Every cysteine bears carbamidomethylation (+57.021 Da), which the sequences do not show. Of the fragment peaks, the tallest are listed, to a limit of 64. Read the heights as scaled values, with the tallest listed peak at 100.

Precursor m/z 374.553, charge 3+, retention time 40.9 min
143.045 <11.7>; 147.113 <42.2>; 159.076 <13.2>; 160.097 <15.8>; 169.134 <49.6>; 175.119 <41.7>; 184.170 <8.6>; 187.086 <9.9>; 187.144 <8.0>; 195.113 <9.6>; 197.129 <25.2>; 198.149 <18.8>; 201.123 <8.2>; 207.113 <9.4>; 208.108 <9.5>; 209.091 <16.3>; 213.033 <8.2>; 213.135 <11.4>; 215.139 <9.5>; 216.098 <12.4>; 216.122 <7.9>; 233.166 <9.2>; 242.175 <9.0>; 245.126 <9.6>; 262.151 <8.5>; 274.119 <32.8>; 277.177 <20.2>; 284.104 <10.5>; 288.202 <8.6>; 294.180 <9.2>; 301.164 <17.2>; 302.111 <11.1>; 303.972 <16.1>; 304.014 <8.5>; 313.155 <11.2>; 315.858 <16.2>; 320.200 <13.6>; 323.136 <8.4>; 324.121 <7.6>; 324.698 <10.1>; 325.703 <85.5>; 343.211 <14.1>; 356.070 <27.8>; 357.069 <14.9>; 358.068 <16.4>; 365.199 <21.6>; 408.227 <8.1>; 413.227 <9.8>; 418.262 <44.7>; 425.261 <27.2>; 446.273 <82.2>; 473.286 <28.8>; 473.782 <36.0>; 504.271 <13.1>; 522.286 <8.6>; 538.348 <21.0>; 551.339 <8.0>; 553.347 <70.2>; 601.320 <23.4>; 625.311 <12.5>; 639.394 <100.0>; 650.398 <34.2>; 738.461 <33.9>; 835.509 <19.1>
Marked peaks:
175.119 → y1 +R
288.202 → y2 +L
425.261 → y3 +H
213.135 → y3^2
538.348 → y4 +L
639.394 → y5 +T
320.200 → y5^2
738.461 → y6 +V
835.509 → y7 +P
418.262 → y7^2
159.076 → b2 +AS
473.286 → y8-H2O^2
473.782 → y8-NH3^2
Peptide call: ASQPVTLHLR
Probability correct: 0.99
Close rivals: none
PTMs: none; Calculated mass: 1120.6353 Da; Matched intensity: 30%; Taxon: Bos taurus; Precursor neutral mass: 1120.637 Da; Residues the ladder does not order: A1-S2

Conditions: Organism(s): Bos taurus. The sample: material: hypothalamic arcuate nucleus. Digestion was done with trypsin. MS2 spectra: HCD, acquired on Q Exactive HF.